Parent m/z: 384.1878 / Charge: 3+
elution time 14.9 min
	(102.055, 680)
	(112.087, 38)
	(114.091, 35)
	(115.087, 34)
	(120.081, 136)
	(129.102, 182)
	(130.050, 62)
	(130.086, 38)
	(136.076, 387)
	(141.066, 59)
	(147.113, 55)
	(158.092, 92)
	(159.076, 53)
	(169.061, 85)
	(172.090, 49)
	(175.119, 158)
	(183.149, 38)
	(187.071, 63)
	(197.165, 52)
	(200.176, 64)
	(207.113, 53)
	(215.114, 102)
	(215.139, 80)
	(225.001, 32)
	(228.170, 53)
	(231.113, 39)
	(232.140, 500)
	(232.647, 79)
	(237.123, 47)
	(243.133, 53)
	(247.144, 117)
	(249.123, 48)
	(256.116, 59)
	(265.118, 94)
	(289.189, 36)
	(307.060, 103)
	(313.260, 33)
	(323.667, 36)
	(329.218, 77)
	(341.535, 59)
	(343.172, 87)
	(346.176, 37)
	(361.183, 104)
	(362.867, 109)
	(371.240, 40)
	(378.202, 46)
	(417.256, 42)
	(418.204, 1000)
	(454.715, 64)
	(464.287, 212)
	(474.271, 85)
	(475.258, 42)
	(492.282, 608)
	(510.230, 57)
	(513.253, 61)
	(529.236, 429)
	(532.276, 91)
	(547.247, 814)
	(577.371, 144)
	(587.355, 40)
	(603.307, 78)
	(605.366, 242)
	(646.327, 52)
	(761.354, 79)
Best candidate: LEFN[Deamidated]NDNRK
Posterior probability: 0.90
Mods: deamidation on N4; Molecular formula: C48H75N15O18; Precursor mass error: +0.1 ppm; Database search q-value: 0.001; Neutral mass: 1149.542 Da; Order taken from the database: L1-E2, N5-D6, N7-R8
Labelled peaks:
  102.055 E immonium
  112.087 R-NH3 immonium
  120.081 F immonium
  129.102 y1-H2O
  130.086 y1-NH3
  147.113 y1
  215.139 a2
  243.133 b2
  323.667 y5++
  417.256 y3
  454.715 y7++
  510.230 y8-H2O++
  646.327 y5
  761.354 y6

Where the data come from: The proteins had been digested by trypsin. Setup: Orbitrap Exploris 480, HCD.